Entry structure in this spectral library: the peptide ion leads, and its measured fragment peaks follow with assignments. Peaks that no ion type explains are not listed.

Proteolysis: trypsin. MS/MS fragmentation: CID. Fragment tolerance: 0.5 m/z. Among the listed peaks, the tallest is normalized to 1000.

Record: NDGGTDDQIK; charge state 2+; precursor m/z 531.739
230.1	90 (b2)
287.3	50 (b3)
327.3	28 (b4-NH3)
427.2	52 (b5-H2O)
445.2	41 (b5)
486.5	22 (y4-NH3)
503.4	48 (y4)
522.7	1000 (p-H2O++)
560.3	20 (b6)
618.5	90 (y5)
619.5	44 (y5 13C)
776.4	53 (y7)
815.4	53 (y8-H2O)
833.4	328 (y8)
834.5	135 (y8 13C)
916.5	49 (b9)
948.6	26 (y9)
Conf.: 0.99